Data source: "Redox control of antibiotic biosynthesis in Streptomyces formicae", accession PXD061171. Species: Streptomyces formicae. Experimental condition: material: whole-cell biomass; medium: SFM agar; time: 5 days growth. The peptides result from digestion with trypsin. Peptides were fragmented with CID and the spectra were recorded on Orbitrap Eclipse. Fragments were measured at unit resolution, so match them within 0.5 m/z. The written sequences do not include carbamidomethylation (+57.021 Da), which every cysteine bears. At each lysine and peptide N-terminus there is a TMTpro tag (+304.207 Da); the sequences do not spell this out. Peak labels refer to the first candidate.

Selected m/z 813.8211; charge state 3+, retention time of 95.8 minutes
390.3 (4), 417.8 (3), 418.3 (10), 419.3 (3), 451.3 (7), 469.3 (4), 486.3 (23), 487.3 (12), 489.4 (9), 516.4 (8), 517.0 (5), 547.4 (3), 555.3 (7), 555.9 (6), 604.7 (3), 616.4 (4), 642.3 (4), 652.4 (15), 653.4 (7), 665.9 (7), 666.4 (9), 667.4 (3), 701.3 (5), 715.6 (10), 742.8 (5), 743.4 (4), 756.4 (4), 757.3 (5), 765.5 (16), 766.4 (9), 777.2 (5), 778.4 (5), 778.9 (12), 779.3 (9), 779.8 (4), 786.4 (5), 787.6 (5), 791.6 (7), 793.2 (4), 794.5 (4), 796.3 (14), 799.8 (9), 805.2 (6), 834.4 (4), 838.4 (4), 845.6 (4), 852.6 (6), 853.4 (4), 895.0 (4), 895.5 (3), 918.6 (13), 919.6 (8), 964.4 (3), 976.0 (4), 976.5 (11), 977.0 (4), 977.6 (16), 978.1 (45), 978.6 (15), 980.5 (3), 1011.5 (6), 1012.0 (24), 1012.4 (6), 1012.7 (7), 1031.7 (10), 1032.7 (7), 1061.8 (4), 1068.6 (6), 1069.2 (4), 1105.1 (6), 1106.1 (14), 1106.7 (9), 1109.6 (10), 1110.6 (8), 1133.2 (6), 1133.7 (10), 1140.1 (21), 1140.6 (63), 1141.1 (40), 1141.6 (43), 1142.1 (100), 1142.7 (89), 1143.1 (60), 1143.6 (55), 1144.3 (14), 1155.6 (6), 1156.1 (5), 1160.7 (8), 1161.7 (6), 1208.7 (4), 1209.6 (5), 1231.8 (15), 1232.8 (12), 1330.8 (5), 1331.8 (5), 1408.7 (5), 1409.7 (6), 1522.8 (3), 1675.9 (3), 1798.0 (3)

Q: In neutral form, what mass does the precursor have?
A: The value is 2438.441 Da, the product of (m/z − 1.00728) and 3.

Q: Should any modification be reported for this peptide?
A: No reportable modification.

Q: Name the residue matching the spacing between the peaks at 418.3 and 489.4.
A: Peak-to-peak difference 71.1; matches alanine (A), residue mass 71.0.

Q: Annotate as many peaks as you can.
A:
486.3,y(4)
918.6,y(5) +K
1031.7,y(6) +L
516.4,y(6)^2+
1160.7,y(7) +E
1231.8,y(8) +A
616.4,y(8)^2+
1330.8,y(9) +V
665.9,y(9)^2+
794.5,y(11)^2+ +QE
976.5,y(14)^2+ +YLS
1012.0,y(15)^2+ +A
418.3,b(1) +L
489.4,b(2) +A
652.4,b(3) +Y
765.5,b(4) +L
852.6,b(5) +S
980.5,b(6) +Q
1109.6,b(7) +E
1208.7,b(8) +V
1408.7,b(10) +AE
978.1,b(12)^2+ +LK
1133.2,b(15)^2+ +PTL
469.3,y(4)-NH3
390.3,a(1)
419.3,b(1) 13C
653.4,b(3) 13C
766.4,b(4) 13C
853.4,b(5) 13C
919.6,y(5) 13C
1032.7,y(6) 13C
1110.6,b(7) 13C
1161.7,y(7) 13C
1232.8,y(8) 13C
1331.8,y(9) 13C

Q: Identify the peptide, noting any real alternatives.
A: LAYLSQEVAELKPTLR - 99%

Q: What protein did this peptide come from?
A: ATPase component of ABC transporter with duplicated ATPase domains (KY5_3347c, A0A291QA66), residues 361 to 376.

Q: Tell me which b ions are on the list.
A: b1, b2, b3, b4, b5, b6, b7, b8, b10, b12 and b15.